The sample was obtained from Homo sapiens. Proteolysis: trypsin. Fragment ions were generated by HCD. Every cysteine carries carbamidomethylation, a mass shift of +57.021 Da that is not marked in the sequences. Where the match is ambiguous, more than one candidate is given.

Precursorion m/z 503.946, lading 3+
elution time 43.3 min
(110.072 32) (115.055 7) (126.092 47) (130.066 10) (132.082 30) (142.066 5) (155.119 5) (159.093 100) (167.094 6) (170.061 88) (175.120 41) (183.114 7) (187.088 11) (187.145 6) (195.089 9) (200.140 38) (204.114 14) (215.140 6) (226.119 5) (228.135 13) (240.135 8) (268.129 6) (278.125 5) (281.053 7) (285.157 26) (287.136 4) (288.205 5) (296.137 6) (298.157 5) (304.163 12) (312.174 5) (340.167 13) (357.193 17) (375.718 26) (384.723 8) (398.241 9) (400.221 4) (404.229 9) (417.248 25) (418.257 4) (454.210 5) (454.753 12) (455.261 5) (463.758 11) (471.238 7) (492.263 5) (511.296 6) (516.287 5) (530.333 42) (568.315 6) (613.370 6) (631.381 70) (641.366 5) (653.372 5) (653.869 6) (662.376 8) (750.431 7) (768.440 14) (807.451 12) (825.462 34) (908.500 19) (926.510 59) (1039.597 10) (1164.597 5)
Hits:
* [+42.0106]-WKNITGHTLLER | 85%
* WK[+42.0106]NITGHTLLER | 15%
Mods: acetylation on the N-terminus
Theoretical neutral mass: 1508.8100 Da
Source protein: Malonate--CoA ligase ACSF3, mitochondrial (ACSF3, Q4G176)
Position in protein: 343-354
Taxon: Homo sapiens
Observed mass: 1508.816 Da
Ions assigned (best match):
* 175.120 = y1
* 304.163 = y2
* 417.248 = y3
* 530.333 = y4
* 631.381 = y5
* 768.440 = y6
* 384.723 = y6++
* 825.462 = y7
* 926.510 = y8
* 463.758 = y8++
* 1039.597 = y9
* 641.366 = y11++
* 357.193 = b2
* 471.238 = b3
* 287.136 = y2-NH3
* 400.221 = y3-NH3
* 613.370 = y5-H2O
* 750.431 = y6-H2O
* 375.718 = y6-H2O++
* 807.451 = y7-H2O
* 404.229 = y7-H2O++
* 908.500 = y8-H2O
* 454.753 = y8-H2O++
* 511.296 = y9-H2O++
* 568.315 = y10-H2O++
* 340.167 = b2-NH3
* 454.210 = b3-NH3
* 167.094 = internal-GH-CO
* 187.145 = internal-IT-CO
* 195.089 = internal-GH
* 200.140 = internal-NI-CO
* 215.140 = internal-IT
* 228.135 = internal-NI
* 278.125 = internal-TGH-H2O
* 296.137 = internal-TGH
* 110.072 = imm H
* 159.093 = imm W